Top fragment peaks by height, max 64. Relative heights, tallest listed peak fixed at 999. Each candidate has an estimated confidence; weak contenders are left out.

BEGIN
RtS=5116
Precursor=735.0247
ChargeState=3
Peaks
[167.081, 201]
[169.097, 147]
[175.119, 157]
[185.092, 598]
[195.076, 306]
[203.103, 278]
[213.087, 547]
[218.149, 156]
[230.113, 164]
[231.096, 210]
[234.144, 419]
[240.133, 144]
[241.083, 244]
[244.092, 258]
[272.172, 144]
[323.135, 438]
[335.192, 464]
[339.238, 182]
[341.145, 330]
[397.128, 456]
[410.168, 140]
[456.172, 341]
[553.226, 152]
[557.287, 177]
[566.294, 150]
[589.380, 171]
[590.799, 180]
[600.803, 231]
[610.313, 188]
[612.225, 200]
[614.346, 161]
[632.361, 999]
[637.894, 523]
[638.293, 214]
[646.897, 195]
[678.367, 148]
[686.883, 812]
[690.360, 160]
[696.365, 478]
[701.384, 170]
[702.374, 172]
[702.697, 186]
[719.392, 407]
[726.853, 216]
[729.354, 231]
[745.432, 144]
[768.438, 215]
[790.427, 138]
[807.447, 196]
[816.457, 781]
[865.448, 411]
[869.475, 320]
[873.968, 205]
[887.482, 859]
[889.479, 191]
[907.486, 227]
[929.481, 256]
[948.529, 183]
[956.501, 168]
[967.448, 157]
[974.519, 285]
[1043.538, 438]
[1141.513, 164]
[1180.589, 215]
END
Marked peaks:
| m/z | ion |
|---|---|
| 234.144 | y2 |
| 335.192 | y3 |
| 632.361 | y6 |
| 719.392 | y7 |
| 790.427 | y8 |
| 887.482 | y9 |
| 1141.513 | y11 |
| 865.448 | y16++ |
| 231.096 | b2 |
| 614.346 | y6-H2O |
| 701.384 | y7-H2O |
| 869.475 | y9-H2O |
| 956.501 | y10-H3PO4 |
| 1043.538 | y11-H3PO4 |
| 1180.589 | y12-H3PO4 |
| 590.799 | y12-H3PO4++ |
| 816.457 | y16-H3PO4++ |
| 873.968 | y17-H3PO4++ |
| 213.087 | b2-H2O |
| 341.145 | b3-H2O |
| 456.172 | b4-H2O |
| 553.226 | b5-H2O |
| 907.486 | b8-H2O |
| 566.294 | b10-H2O++ |
| 203.103 | a2 |
| 729.354 | prec-NH3+++ |
| 167.081 | int. SP-H2O |
| 169.097 | int. PA |
| 185.092 | int. SP |
| 230.113 | int. TQ |
| 244.092 | int. QD |
| 339.238 | int. PLK |
| 589.380 | int. PLKLH |
Candidate sequences:
  ETQDPLKLHSS[Phospho]PASPSLTSK (confidence 55%)
  ETQDPLKLHS[Phospho]SPASPSLTSK (confidence 45%)
The doubt is over which residue is modified.

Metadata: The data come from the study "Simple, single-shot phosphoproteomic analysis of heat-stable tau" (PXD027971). The study covers Macaca mulatta and Rattus norvegicus. The sample: material: dorsolateral prefrontal cortex; time: 25.3 years of age; age group: aged; extract: heat-stable fraction, TiO2 phosphopeptide enrichment. Enzymatic digestion was performed using trypsin. Instrument used: Q Exactive.